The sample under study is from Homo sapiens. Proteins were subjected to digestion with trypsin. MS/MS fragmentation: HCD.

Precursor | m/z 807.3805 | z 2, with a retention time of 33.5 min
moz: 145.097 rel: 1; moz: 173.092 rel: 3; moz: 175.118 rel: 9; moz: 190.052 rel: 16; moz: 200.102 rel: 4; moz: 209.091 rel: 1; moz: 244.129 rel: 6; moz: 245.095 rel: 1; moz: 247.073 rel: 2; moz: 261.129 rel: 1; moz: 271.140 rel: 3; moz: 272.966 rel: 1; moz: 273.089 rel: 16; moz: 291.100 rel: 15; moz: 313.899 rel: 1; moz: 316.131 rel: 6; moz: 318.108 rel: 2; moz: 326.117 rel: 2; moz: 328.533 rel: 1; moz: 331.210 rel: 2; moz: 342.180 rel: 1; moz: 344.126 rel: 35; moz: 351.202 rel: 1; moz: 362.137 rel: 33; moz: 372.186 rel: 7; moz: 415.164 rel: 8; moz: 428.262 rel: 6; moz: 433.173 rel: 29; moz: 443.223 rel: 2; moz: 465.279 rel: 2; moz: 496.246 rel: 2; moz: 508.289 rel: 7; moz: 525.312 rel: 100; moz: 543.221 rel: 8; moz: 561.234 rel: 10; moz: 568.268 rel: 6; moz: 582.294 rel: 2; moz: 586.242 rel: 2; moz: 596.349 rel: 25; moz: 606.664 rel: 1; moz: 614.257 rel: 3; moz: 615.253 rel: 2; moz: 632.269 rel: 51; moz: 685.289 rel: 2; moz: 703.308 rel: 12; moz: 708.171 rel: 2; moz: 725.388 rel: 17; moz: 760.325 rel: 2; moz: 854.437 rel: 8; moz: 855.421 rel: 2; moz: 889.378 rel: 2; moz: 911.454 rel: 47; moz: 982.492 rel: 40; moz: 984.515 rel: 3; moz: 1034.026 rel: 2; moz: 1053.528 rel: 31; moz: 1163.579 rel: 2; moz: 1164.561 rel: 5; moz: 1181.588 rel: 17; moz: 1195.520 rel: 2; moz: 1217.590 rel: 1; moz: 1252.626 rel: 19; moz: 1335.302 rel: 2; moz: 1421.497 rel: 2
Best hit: [+42.0106]-M[+15.9949]TAAQAAGEEAPPGVR
Chance of being right: 99%
Mods: acetylation on the N-terminus and oxidation on M1 | Formula: C66H108N20O25S | Theoretical neutral mass: 1612.7515 Da | Mass error: -3.1 ppm | Intensity explained: 93% | Bonds covered: 14 of 15 | Source protein: Rho-related GTP-binding protein RhoD (RHOD, O00212) | Protein positions: 1-16 | Species: Homo sapiens | Residues the ladder does not order: G14-V15
Peak labels: 145.097 (int(TA-CO)), 173.092 (int(TA)), 175.118 (y1), 190.052 (b1), 200.102 (int(AQ)), 244.129 (int(TAA)), 271.140 (int(AAQ)), 273.089 (b2-H2O), 291.100 (b2), 331.210 (y3), 344.126 (b3-H2O), 351.202 (int(PPGV)), 362.137 (b3), 372.186 (int(TAAQ)), 415.164 (b4-H2O), 428.262 (y4), 433.173 (b4), 508.289 (y5-NH3), 525.312 (y5), 543.221 (b5-H2O), 561.234 (b5), 568.268 (b6-CH4SO), 582.294 (y12-H2O++), 596.349 (y6), 614.257 (b6-H2O), 632.269 (b6), 685.289 (b7-H2O), 703.308 (b7), 725.388 (y7), 760.325 (b8), 854.437 (y8), 911.454 (y9), 982.492 (y10), 1053.528 (y11), 1163.579 (y12-H2O), 1164.561 (y12-NH3), 1181.588 (y12), 1252.626 (y13)